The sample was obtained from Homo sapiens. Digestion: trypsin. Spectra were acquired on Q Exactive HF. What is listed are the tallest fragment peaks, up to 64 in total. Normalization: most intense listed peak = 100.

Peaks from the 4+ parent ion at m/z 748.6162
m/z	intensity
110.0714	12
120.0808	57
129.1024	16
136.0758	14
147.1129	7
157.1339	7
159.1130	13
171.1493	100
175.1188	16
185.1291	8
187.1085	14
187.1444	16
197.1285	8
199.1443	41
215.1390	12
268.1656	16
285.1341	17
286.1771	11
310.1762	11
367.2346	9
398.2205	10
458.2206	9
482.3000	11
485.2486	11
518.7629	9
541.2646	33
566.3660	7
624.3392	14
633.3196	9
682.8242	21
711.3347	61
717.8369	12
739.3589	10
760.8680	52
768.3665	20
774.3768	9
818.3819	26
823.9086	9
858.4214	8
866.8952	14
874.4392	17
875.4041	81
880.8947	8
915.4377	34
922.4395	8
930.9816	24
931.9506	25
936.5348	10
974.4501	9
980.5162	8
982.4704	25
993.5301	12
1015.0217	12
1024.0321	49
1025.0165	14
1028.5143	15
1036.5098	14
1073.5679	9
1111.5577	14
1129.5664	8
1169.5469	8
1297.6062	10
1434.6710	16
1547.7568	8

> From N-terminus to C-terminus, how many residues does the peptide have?
Length: 27 residues.

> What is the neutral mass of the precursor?
2990.436 Da, which is the difference m/z − 1.00728 multiplied by 4.

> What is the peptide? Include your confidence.
FHISPEGFLTINDVGPADAGRYEC(cam)VAR
Probability correct: 95%

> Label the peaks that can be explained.
175.12: y1
541.26: y9++
682.82: y12++
760.87: y14++
818.38: y15++
875.40: y16++
931.95: y17++
982.47: y18++
1297.61: y24++
285.13: b2
398.22: b3
485.25: b4
768.37: b7
915.44: b8
458.22: b8++
1028.51: b9
1129.57: b10
866.90: y16-NH3++
1111.56: b10-H2O
187.14: internal-LT-CO
197.13: internal-LT-H2O
215.14: internal-LT
110.07: immonium H
120.08: immonium F
136.08: immonium Y

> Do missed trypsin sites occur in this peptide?
1, located after R21.

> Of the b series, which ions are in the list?
b2, b3, b4, b7, b8, b9 and b10.

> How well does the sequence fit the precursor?
Calculated m/z: 748.6159; error: +0.4 ppm.